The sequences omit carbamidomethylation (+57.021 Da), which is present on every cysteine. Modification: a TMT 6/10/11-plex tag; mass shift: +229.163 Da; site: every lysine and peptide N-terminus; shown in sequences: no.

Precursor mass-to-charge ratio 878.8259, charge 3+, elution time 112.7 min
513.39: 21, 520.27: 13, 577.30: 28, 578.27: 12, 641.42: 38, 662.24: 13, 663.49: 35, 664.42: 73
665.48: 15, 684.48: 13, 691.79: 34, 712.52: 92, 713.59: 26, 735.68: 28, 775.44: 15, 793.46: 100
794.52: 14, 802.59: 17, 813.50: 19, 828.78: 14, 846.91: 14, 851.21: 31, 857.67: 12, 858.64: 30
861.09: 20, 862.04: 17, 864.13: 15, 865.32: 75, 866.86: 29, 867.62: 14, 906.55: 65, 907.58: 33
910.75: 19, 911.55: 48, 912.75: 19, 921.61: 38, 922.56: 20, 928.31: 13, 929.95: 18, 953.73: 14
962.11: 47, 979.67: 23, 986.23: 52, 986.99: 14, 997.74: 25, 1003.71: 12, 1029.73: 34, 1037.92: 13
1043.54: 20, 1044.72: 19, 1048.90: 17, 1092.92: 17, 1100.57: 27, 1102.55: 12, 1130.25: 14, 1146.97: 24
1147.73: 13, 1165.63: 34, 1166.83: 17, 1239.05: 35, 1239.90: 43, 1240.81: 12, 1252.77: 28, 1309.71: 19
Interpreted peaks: 513.39 b3, 520.27 y3, 577.30 y4, 578.27 y4 13C, 641.42 b4, 663.49 y11^2, 664.42 y5, 665.48 y5 13C, 684.48 a5, 691.79 y12^2, 712.52 b5, 713.59 b5 13C, 735.68 y13^2, 775.44 y6-H2O, 793.46 y6, 794.52 y6 13C, 828.78 y15^2, 865.32 b16^2, 906.55 y7, 907.58 y7 13C, 921.61 b17^2, 962.11 y18^2, 979.67 b8, 986.23 b18^2, 997.74 y19^2, 1029.73 b19^2, 1043.54 y8, 1100.57 y9, 1130.25 b22^2, 1146.97 y22^2, 1165.63 b10, 1166.83 b10 13C, 1252.77 b11, 1309.71 b12
Peptide: IGLQAPGLSVSGPQGHLESGSGK
Est. probability: 0.99
Modified residues: only the fixed ones | Chemical formula: C109[13C]8H194N30[15N]2O36 | Monoisotopic mass: 2633.4543 Da | Precursor error: +0.6 ppm | Bonds covered: 16 of 22 | Source protein: Neuroblast differentiation-associated protein AHNAK (AHNAK, Q09666) | Position in protein: 5633-5655 | Peptide ends: one end was not made by the enzyme

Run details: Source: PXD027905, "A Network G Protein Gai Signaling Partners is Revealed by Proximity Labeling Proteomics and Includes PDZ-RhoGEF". Organism(s): Homo sapiens. For digestion, trypsin was used. The measurements used Orbitrap Fusion as the mass spectrometer and CID for fragmentation. Fragments were measured at unit resolution, so match them within 0.5 m/z.